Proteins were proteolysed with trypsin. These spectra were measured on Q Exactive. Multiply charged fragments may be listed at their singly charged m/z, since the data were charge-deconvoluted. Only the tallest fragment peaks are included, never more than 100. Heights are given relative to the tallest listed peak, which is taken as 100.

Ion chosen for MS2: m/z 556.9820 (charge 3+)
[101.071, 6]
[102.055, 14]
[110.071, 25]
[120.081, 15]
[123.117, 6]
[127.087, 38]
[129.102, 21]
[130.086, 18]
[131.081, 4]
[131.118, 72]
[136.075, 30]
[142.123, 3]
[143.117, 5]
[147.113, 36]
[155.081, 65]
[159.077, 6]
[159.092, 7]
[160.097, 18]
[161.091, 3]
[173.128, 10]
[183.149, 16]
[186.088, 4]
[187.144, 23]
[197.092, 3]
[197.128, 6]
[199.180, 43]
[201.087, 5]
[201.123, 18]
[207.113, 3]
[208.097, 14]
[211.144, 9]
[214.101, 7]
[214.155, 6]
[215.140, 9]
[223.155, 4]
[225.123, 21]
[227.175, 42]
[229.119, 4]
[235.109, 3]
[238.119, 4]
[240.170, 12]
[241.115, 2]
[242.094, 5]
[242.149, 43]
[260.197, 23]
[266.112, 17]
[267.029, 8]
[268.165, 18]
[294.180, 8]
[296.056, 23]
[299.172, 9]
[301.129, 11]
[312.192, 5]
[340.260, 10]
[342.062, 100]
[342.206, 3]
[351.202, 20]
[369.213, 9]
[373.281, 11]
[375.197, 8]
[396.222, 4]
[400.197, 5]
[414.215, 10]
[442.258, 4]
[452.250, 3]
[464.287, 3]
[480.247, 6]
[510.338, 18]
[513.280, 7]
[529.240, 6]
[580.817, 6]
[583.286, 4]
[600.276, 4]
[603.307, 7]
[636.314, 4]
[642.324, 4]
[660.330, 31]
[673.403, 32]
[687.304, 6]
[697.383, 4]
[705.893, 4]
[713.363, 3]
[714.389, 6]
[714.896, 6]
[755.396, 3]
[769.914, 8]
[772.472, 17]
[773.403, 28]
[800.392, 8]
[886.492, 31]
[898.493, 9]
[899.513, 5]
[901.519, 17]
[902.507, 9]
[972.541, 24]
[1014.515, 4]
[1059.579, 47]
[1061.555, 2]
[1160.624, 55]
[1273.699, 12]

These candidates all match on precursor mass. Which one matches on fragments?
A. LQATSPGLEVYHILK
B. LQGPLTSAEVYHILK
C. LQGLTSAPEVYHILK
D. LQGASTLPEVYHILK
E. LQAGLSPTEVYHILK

The answer is B. The b and y ion matches total 10 for A, 18 for B, 11 for C, 11 for D and 10 for E.

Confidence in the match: 99%
Peak labels:
- y10, 1160.624
- y9, 1059.579
- b2, 242.149
- y1, 147.113
- y5, 673.403
- immonium Y, 136.075
- immonium H, 110.071
- y8, 972.541
- y3++, 187.144
- y2, 260.197
- y1-H2O, 129.102
- b2-NH3, 225.123
- y4, 510.338
- y1-NH3, 130.086
- internal-GPL, 268.165
- y6, 772.472
- y7, 901.519
- immonium E, 102.055
- y11, 1273.699
- y3, 373.281
- internal-YHI, 414.215
- b3, 299.172
- internal-GPLT, 369.213
- y14-NH3++, 769.914
- internal-PLT-H2O, 294.180
- internal-VYHI, 513.280
- y13++ isotope, 714.896
- immonium Q, 101.071
- y10++, 580.817
- y13++, 714.389
- a2, 214.155
- internal-EVYH, 529.240
- internal-VYH, 400.197
- internal-PLT, 312.192
- y7-H2O++, 442.258
- b7, 697.383
- b4, 396.222
- y13-NH3++, 705.893